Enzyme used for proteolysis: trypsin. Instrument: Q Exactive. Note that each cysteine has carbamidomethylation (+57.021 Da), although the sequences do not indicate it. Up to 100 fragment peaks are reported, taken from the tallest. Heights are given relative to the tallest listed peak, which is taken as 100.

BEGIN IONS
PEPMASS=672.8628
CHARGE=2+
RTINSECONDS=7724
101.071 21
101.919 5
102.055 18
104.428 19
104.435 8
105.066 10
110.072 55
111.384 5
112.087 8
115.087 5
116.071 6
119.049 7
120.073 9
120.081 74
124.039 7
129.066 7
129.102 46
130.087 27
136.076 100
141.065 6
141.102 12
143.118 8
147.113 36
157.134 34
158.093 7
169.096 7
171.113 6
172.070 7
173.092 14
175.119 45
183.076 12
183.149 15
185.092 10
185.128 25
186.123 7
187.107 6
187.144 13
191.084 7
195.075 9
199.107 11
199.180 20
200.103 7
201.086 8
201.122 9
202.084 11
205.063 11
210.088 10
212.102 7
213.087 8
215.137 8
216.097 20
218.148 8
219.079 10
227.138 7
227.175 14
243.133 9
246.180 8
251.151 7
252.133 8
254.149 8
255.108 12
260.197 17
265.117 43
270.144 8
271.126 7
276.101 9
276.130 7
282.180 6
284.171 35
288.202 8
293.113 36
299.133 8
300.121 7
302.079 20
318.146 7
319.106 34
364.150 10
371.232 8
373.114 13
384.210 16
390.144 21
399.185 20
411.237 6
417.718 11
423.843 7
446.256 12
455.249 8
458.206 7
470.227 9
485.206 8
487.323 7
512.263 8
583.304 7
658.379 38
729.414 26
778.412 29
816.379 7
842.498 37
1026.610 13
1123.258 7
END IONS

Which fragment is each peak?
102.055 (imm E); 129.102 (y1-H2O); 130.087 (y1-NH3); 147.113 (y1); 172.070 (b2); 255.108 (b3-CH4SO); 260.197 (y2); 302.079 (b3-NH3); 319.106 (b3); 371.232 (y3-H2O); 373.114 (b4-NH3); 390.144 (b4); 658.379 (y6); 729.414 (y7); 842.498 (y8); 1026.610 (y10)

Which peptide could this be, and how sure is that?
NGM(+15.99)AIIAPTAELK
Estimated confidence: almost certain

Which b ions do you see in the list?
b2, b3 and b4.

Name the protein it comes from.
Exported protein (BB2985, A0A0H3LNM5), residues 317 to 329.

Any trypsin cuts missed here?
Count: 0.